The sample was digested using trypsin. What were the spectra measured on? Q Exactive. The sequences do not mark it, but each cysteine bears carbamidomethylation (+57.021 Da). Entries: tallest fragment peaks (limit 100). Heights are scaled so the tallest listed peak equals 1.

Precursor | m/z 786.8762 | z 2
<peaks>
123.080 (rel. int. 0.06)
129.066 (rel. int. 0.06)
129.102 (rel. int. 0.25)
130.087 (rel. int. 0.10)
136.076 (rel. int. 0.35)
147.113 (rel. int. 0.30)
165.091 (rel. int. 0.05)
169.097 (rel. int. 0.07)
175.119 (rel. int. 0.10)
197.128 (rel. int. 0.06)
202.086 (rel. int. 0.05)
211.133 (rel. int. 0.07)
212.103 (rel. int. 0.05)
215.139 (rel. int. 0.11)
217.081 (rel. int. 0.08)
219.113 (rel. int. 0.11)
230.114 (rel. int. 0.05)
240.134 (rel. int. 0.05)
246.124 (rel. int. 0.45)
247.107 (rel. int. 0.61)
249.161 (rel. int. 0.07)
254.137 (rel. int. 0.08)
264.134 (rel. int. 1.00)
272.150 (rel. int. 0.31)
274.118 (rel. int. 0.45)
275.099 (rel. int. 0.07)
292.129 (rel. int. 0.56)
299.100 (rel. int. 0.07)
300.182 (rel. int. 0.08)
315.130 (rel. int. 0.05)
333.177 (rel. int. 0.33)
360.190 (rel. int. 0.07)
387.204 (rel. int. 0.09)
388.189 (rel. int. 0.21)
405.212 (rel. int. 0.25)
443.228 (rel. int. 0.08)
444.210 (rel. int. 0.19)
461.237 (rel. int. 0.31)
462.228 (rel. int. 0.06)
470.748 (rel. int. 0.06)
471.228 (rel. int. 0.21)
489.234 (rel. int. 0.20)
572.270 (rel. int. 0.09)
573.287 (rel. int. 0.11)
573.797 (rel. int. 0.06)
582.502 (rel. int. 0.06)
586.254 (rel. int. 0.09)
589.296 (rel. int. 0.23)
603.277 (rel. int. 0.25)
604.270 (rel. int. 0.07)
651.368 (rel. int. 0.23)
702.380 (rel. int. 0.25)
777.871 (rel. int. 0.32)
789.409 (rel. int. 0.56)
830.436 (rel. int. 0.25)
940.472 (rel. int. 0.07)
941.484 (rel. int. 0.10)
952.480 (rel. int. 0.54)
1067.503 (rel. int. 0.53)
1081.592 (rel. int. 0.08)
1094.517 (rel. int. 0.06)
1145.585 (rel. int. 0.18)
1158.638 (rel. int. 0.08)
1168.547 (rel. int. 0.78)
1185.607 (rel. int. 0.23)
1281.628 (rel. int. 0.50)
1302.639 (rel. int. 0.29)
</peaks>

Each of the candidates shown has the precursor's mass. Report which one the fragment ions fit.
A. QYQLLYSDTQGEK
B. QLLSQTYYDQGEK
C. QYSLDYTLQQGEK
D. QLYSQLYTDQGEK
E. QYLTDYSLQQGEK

E = QYLTDYSLQQGEK.

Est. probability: 90%
Identified fragments: 147.113 = y1 +K; 333.177 = y3 +GE; 461.237 = y4 +Q; 589.296 = y5 +Q; 702.380 = y6 +L; 789.409 = y7 +S; 952.480 = y8 +Y; 1067.503 = y9 +D; 1168.547 = y10 +T; 1281.628 = y11 +L; 292.129 = b2 +QY; 405.212 = b3 +L; 129.102 = y1-H2O; 130.087 = y1-NH3; 443.228 = y4-H2O; 444.210 = y4-NH3; 572.270 = y5-NH3; 274.118 = b2-H2O; 275.099 = b2-NH3; 387.204 = b3-H2O; 388.189 = b3-NH3; 489.234 = b4-NH3; 603.277 = b5-H2O; 604.270 = b5-NH3; 1094.517 = b9-H2O; 264.134 = a2; 777.871 = precursor-H2O++; 197.128 = int. LT-H2O; 215.139 = int. LT; 217.081 = int. TD; 315.130 = int. QGE; 136.076 = Imm-Y